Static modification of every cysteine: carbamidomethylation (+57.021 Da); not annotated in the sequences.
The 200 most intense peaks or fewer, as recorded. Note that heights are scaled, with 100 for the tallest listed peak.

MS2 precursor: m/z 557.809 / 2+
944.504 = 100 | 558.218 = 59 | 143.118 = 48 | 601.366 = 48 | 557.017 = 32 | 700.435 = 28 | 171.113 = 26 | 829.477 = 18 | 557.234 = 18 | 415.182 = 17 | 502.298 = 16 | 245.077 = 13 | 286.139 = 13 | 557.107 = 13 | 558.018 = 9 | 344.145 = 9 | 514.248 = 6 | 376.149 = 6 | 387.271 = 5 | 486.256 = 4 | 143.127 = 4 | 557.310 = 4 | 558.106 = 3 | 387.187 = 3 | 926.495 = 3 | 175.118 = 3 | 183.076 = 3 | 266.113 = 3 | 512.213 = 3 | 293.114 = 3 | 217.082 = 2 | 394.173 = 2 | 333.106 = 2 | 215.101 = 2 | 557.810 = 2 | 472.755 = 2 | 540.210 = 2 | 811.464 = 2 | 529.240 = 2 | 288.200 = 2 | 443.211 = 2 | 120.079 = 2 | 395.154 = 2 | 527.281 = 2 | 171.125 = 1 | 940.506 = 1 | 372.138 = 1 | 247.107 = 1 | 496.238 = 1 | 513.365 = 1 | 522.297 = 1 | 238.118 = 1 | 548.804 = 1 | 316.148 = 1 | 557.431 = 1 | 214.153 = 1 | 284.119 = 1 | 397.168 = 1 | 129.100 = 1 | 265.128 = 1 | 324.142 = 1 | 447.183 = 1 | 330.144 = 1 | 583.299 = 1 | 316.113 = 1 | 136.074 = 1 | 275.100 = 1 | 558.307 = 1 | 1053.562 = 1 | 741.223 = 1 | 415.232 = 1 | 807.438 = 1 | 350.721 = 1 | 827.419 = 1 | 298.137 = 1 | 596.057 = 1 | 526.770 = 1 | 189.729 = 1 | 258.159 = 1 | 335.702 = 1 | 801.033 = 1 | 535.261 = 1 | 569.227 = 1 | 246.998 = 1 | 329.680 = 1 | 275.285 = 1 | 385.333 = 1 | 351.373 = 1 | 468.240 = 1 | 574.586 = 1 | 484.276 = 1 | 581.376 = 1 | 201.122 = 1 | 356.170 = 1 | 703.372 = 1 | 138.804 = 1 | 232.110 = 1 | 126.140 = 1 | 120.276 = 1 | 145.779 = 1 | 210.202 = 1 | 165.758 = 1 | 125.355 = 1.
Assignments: 143.118 [a2], 171.113 [b2], 175.118 [y1], 215.101 [internal-VD], 217.082 [internal-DE-CO], 245.077 [internal-DE], 286.139 [b3], 288.200 [y2], 344.145 [internal-VDE], 350.721 [y6^2+], 387.187 [a4], 387.271 [y3], 397.168 [b4-H2O], 415.182 [b4], 443.211 [internal-VDEV], 472.755 [y8^2+], 486.256 [a5], 496.238 [b5-H2O], 502.298 [y4], 514.248 [b5], 548.804 [precursor-H2O^2+], 557.810 [precursor^2+], 601.366 [y5], 700.435 [y6], 811.464 [y7-H2O], 827.419 [b8], 829.477 [y7], 926.495 [y8-H2O], 940.506 [b9], 944.504 [y8]
Candidates, best first:
* AVDEVVDVLR (confidence 0.99)
PTMs: none; Calculated mass: 1113.6030 Da; Backbone bonds with an ion: 8 of 9; Neutral mass: 1113.603 Da; Order taken from the database: A1-V2

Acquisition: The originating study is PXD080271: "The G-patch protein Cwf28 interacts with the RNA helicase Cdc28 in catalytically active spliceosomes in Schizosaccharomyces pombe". The analysed material came from Schizosaccharomyces pombe. The study asks which proteins associate with the essential fission yeast G-patch protein Cwf28, to place it within the spliceosome. Native Cwf28-containing complexes were isolated by tandem affinity purification from a TAP-tagged strain and identified by LC-MS/MS. Two biological replicates were each measured in technical duplicate, with no control pulldown. Experimental condition: strain: h- cwf28-TAP::KanMX4; genotype: Cwf28 C-terminally TAP-tagged; material: tandem affinity purification eluate from cells; treatment: bait: Cwf28-TAP; medium: YE + 5S, 32 °C; extract: tandem affinity purification, tryptic digest. Enzyme used for proteolysis: trypsin. These are HCD spectra acquired on LTQ Orbitrap Elite.